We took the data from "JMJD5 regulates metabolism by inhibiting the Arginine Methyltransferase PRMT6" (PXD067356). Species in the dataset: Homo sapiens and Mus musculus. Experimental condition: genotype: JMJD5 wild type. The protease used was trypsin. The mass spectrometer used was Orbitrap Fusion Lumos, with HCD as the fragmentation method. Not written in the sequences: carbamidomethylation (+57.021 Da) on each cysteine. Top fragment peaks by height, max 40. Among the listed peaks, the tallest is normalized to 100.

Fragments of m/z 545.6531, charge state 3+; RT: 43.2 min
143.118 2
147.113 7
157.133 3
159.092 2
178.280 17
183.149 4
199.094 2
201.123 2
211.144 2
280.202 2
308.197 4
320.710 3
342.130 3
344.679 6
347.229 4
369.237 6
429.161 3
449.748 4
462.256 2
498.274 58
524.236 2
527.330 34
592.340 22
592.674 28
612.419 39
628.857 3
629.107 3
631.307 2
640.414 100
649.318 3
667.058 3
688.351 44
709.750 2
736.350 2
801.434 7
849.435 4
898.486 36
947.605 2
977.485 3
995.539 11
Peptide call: RSILGLPPLPEDSIK
Conf.: secure, 99%
Modifications: none; Monoisotopic mass: 1633.9403 Da; Precursor error: -1.7 ppm; Backbone bonds with an ion: 8 of 14; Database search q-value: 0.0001; Protein match: Striatin-interacting protein 1 (STRIP1, Q5VSL9); Organism: Homo sapiens; Observed mass: 1633.937 Da; Order taken from the database: R1-G5, P10-E11, S13-I14
Fragment ions:
y1 147.113
y3 347.229
y4 462.256
y6 688.351
y6 2+ 344.679
y7 801.434
y8 898.486
y8 2+ 449.748
y9 995.539
y9 2+ 498.274
b5 527.330
b6 640.414
b6 2+ 320.710
b7 2+ 369.237
b9 947.605
a6 612.419
internal-LP-CO 183.149
internal-SI 201.123
internal-LP 211.144
internal-LPP 308.197
internal-PED 342.130
internal-PEDS 429.161
internal-PPLPED 649.318